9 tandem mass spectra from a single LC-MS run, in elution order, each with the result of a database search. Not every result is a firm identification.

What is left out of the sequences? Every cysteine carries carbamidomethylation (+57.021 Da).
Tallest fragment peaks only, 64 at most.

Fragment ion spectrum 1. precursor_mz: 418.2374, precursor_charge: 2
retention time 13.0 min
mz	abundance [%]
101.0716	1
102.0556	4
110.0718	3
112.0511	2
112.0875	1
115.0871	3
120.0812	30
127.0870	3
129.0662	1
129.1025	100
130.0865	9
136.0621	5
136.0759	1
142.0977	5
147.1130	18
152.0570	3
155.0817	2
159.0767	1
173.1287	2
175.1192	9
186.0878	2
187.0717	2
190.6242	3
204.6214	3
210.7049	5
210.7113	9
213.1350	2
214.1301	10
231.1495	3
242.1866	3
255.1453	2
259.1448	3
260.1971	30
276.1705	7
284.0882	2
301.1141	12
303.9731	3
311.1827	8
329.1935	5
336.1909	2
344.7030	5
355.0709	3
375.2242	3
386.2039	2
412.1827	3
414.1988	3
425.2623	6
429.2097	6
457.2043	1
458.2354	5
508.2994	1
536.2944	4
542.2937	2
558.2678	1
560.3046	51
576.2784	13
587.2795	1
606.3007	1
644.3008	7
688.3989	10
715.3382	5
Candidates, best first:
1. FKGQDLK: 0.99
Molecular formula: C38H62N10O11 | Bond coverage: 5 of 6 | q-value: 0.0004
Matched peaks: 101.0716 Imm-Q, 120.0812 Imm-F, 129.1025 y1-H2O, 130.0865 y1-NH3, 147.1130 y1, 186.0878 internal GQ, 242.1866 y2-H2O, 259.1448 b2-NH3, 260.1971 y2, 276.1705 b2, 301.1141 internal GQD, 336.1909 y6-NH3(2+), 344.7030 y6(2+), 375.2242 y3, 414.1988 internal GQDL, 429.2097 internal KGQD, 542.2937 y5-H2O, 558.2678 b5-H2O, 560.3046 y5, 576.2784 b5, 688.3989 y6
Probable co-eluting peptide: RGPPQAGEEGPR (3+), giving 175.1192 y1, 214.1301 b2, 311.1827 b3, 329.1935 y3, 458.2354 y4, 536.2944 b5, 587.2795 y5, 644.3008 y6, 715.3382 y7

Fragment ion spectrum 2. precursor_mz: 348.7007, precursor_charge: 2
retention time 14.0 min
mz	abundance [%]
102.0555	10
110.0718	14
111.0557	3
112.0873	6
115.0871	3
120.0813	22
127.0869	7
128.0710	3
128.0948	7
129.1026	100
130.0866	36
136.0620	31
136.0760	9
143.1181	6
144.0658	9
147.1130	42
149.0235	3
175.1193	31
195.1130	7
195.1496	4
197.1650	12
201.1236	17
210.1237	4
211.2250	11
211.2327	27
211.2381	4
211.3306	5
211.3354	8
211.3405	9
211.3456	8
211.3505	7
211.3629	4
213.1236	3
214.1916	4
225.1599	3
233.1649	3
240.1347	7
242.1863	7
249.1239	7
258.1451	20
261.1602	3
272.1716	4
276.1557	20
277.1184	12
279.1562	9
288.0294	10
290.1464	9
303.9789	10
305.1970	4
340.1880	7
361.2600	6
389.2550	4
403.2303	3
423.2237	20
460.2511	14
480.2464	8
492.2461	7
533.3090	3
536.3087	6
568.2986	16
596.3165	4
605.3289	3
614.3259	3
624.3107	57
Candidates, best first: not identified

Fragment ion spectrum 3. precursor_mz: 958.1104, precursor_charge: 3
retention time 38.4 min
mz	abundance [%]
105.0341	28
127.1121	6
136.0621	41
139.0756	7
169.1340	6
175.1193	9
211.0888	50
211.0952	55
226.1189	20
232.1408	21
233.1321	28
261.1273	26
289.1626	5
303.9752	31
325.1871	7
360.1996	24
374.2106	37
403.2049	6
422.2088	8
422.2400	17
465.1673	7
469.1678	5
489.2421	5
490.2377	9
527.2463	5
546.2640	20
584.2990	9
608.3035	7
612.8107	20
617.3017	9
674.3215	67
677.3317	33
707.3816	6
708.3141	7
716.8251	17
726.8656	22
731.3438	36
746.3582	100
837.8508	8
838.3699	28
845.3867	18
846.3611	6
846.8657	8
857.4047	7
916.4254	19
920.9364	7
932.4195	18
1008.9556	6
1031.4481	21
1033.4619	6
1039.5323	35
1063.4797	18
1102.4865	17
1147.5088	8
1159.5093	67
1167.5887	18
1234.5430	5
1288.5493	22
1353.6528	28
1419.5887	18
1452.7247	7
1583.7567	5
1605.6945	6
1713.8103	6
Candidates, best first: unidentified

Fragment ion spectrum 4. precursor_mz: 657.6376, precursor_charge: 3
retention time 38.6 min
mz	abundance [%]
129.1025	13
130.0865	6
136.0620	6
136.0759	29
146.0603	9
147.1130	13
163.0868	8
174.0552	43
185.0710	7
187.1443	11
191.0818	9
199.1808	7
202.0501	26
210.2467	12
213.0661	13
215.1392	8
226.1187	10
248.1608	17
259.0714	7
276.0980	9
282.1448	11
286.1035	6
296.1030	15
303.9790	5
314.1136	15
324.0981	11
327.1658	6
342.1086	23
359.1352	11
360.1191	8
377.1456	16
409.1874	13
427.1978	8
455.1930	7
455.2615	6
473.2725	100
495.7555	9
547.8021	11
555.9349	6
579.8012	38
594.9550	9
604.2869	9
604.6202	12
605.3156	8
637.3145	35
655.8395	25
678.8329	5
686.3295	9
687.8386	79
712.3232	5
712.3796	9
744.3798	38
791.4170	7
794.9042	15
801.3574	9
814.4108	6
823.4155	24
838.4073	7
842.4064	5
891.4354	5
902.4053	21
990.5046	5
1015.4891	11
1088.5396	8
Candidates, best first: none found

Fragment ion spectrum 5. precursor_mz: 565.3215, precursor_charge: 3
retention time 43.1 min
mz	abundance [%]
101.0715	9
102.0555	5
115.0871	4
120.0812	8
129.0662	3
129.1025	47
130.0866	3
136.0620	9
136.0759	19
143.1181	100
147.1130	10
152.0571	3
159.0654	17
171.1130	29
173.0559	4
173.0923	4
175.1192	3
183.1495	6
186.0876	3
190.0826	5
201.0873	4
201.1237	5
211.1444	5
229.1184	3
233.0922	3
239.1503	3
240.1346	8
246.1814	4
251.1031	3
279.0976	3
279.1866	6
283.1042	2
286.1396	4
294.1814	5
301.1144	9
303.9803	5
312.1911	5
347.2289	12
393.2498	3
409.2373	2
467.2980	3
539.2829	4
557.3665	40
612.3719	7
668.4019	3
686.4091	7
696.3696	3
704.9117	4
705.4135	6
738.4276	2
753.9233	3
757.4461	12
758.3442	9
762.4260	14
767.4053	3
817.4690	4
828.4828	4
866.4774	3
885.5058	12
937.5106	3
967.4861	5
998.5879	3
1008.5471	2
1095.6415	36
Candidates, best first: not identified

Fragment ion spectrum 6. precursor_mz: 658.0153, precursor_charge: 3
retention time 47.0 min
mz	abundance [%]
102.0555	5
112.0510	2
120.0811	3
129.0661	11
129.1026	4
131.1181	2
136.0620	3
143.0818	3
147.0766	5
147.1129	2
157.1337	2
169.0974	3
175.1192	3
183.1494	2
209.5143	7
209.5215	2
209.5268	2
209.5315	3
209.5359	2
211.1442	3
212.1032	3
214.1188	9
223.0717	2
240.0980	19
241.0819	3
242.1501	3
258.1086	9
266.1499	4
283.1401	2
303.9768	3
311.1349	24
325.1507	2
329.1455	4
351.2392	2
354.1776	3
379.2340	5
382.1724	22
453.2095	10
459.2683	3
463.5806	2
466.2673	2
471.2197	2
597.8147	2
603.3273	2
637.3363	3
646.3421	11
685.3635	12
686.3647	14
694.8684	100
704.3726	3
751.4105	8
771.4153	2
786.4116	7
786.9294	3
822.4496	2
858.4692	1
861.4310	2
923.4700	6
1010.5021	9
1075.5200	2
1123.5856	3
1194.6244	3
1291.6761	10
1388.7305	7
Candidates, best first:
1. EQAAALPPALSHTPEVQGR: 0.99
Molecular formula: C85H138N26O28 | Bond coverage: 14 of 18 | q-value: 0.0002
Matched peaks: 102.0555 a1, 143.0818 internal AA, 169.0974 internal PA, 175.1192 y1, 183.1494 internal LP-CO, 211.1442 internal LP, 214.1188 internal AAA, 240.0980 b2-H2O, 241.0819 b2-NH3, 258.1086 b2, 266.1499 internal PPA, 311.1349 b3-H2O, 329.1455 b3, 379.2340 internal ALPP, 382.1724 b4-H2O, 453.2095 b5-H2O, 459.2683 y4, 466.2673 internal PPALS, 471.2197 b5, 597.8147 y11(2+), 603.3273 internal PPALSH, 637.3363 y12-H2O(2+), 646.3421 y12(2+), 685.3635 y6, 694.8684 y13(2+), 751.4105 y14(2+), 786.4116 y7, 786.9294 y15(2+), 822.4496 y16(2+), 923.4700 y8, 1010.5021 y9, 1123.5856 y10, 1194.6244 y11, 1291.6761 y12, 1388.7305 y13

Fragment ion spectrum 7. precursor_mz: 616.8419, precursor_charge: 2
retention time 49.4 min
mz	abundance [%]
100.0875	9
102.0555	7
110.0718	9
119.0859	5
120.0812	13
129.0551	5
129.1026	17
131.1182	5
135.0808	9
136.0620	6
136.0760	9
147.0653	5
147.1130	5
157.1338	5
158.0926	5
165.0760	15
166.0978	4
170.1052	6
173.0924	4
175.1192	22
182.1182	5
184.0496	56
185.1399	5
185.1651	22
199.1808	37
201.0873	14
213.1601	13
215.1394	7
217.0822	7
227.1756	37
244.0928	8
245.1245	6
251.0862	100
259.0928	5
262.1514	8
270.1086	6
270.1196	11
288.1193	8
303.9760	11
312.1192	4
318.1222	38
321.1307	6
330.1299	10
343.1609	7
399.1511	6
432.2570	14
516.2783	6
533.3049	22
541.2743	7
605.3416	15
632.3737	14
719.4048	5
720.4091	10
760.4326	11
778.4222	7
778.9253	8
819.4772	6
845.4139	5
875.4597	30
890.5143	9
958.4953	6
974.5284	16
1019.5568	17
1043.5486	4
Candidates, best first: no confident match

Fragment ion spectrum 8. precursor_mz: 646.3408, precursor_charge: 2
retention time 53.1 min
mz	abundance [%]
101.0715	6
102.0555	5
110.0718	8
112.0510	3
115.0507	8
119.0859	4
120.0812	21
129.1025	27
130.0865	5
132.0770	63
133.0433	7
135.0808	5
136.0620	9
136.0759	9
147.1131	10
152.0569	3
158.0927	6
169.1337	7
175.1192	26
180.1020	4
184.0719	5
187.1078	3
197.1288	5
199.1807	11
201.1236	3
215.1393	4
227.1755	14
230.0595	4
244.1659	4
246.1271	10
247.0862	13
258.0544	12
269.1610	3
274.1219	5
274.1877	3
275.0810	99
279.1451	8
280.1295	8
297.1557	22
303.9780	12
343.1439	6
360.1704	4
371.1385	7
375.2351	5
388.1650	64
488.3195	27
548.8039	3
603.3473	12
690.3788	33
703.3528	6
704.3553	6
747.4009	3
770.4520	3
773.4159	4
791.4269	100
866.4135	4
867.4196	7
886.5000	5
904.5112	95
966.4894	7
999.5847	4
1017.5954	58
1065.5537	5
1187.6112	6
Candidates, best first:
1. NCLLTSDLTVR: 0.99
Molecular formula: C53H94N16O19S | Bond coverage: 9 of 10 | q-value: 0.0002
Matched peaks: 133.0433 Imm-C(cam), 158.0927 y1-NH3, 175.1192 y1, 197.1288 internal LT-H2O, 199.1807 internal LL-CO, 201.1236 internal TV, 215.1393 internal LT, 227.1755 internal LL, 246.1271 internal CL-CO, 247.0862 a2, 258.0544 b2-NH3, 274.1219 internal CL, 274.1877 y2, 275.0810 b2, 360.1704 a3, 371.1385 b3-NH3, 375.2351 y3, 388.1650 b3, 488.3195 y4, 603.3473 y5, 690.3788 y6, 773.4159 y7-H2O, 791.4269 y7, 886.5000 y8-H2O, 904.5112 y8, 999.5847 y9-H2O, 1017.5954 y9

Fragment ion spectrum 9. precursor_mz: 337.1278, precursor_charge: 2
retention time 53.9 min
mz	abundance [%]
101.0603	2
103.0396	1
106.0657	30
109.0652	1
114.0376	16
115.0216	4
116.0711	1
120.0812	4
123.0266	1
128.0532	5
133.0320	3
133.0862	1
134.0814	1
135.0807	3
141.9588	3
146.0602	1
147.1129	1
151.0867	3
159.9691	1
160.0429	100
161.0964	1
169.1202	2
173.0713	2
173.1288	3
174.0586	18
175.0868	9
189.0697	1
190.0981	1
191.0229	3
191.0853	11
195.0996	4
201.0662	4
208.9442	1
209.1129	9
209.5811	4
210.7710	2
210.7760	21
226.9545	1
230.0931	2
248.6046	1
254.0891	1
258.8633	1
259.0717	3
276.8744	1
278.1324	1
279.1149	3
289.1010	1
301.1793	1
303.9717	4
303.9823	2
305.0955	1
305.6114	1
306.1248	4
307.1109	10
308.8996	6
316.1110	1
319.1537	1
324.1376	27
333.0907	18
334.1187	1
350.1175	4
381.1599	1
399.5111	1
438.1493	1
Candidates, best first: no confident match

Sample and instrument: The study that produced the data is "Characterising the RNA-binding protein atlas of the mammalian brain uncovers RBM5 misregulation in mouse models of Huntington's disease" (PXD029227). organism=Mus musculus. The enzyme used for digestion was trypsin. How were the ions fragmented? By HCD.